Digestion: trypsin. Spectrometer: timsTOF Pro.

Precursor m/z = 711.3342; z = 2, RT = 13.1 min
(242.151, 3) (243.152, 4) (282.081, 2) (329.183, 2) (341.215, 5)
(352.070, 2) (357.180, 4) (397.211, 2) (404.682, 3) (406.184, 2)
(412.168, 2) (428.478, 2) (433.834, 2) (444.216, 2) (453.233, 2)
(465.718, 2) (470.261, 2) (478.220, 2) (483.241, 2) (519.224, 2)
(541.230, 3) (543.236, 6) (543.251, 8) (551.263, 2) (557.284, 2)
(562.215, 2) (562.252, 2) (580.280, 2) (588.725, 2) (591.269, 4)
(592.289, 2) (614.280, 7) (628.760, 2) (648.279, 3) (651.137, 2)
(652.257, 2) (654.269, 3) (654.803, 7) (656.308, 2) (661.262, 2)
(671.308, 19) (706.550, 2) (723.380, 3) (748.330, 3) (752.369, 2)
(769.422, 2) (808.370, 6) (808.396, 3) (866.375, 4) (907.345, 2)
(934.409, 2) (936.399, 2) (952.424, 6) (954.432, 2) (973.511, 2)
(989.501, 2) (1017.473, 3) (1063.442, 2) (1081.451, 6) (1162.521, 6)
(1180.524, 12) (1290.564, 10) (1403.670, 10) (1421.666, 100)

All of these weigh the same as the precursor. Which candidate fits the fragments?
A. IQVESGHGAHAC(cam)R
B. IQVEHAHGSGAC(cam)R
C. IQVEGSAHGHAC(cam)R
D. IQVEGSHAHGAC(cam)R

Which one? A, IQVESGHGAHAC(cam)R. Matching b and y ions: 16 for A, 9 for B, 12 for C and 12 for D.

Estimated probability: 99%
Assigned peaks:
mz,ion
1421.67,prec
671.31,y6
1180.52,y11
1290.56,y12-H2O
543.25,y4
614.28,y5
654.80,y12 2+
1162.52,y11-H2O
808.37,y7
952.42,y9
1081.45,y10
341.22,b3
808.40,b8
654.27,y6-NH3
242.15,b2
404.68,y7 2+
541.23,y10 2+
470.26,b4
406.18,y3
1063.44,y10-H2O
934.41,y9-H2O
453.23,b4-NH3
557.28,b5